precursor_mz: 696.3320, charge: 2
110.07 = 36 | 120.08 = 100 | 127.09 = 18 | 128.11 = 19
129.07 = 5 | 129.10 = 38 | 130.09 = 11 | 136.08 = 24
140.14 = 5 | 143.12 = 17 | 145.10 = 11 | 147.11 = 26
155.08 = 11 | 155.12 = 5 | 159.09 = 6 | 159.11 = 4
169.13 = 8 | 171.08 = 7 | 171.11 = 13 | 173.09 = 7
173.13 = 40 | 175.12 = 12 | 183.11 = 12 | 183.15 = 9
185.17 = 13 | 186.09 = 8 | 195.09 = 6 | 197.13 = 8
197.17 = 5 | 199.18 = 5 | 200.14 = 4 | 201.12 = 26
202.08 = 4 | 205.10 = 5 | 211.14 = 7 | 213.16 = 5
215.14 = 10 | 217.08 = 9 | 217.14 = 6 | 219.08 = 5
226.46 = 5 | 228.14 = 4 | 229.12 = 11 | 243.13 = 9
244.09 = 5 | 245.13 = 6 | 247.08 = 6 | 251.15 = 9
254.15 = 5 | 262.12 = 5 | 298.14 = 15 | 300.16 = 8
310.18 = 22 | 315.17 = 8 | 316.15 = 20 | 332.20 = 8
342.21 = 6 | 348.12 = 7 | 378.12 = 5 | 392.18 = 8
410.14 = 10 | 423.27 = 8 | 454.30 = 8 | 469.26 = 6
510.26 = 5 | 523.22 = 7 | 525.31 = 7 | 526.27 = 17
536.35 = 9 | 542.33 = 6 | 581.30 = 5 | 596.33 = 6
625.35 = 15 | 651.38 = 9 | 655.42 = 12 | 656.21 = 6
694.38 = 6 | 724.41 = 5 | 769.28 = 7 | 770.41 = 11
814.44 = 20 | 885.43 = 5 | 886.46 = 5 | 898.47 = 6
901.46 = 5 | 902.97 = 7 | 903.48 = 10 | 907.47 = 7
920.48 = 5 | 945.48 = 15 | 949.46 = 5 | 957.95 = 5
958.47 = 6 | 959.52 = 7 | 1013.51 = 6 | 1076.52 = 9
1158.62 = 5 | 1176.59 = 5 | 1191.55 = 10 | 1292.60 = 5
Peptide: VTDMMYDLIYK (99%)
PTMs: none; Molecular formula: C63H98N12O19S2; Error: -1.3 ppm; Intensity explained: 34%; Observed mass: 1390.649 Da; Stretches of unproven order: none
Annotation:
129.10: y1-H2O
130.09: y1-NH3
136.08: imm Y
147.11: y1
173.13: a2
183.11: b2-H2O
201.12: b2
298.14: b3-H2O
310.18: y2
316.15: b3
342.21: DLI internal
348.12: TDM internal
378.12: DMM internal
392.18: YDL internal
410.14: MYD internal
423.27: y3
523.22: MYDL internal
536.35: y4
651.38: y5
814.44: y6
945.48: y7
1076.52: y8
1191.55: y9
1292.60: y10

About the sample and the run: Cleavage enzyme: trypsin. Precursors were fragmented using HCD.